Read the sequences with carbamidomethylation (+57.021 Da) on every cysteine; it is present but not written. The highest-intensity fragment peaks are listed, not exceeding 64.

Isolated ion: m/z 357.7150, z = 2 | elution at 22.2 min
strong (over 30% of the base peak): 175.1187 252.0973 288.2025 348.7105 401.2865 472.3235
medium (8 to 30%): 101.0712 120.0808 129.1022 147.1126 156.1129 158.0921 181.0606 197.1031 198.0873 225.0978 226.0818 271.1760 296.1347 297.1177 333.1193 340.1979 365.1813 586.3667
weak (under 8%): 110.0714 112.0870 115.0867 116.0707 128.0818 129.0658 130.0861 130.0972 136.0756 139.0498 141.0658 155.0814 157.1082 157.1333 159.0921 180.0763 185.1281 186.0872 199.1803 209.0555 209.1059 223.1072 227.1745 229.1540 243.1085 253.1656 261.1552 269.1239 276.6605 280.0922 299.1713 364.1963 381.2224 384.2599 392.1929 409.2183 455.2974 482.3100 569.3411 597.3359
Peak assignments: 175.1187: y1; 288.2025: y2; 401.2865: y3; 472.3235: y4; 586.3667: y5; 129.0658: b2; 243.1085: b3; 157.1082: y1-H2O; 158.0921: y1-NH3; 271.1760: y2-NH3; 384.2599: y3-NH3; 455.2974: y4-NH3; 569.3411: y5-NH3; 225.0978: b3-H2O; 226.0818: b3-NH3; 296.1347: b4-H2O; 297.1177: b4-NH3; 409.2183: b5-H2O; 101.0712: a2; 348.7105: p-H2O++; 157.1333: internal-AI-CO; 185.1281: internal-AI; 186.0872: internal-NA; 199.1803: internal-IL-CO; 227.1745: internal-IL; 299.1713: internal-NAI; 112.0870: Imm-R-NH3
Peptide: AGNAILR
Est. probability: 99%
PTMs: none | Precursor error: -4.2 ppm | Bond coverage: 5 of 6 | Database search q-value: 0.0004 | Taxon: Homo sapiens | Neutral mass: 713.415 Da | Termini: one end was not made by the enzyme | Order not fixed by the main ion series: A1-G2

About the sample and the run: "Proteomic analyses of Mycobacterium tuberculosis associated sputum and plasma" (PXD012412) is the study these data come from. Species in the dataset: Mycobacterium tuberculosis and Homo sapiens. Sample details: material: blood plasma; extract: FASP tryptic digest. The proteins were cleaved with trypsin. Instrument: Q Exactive; fragmentation: HCD.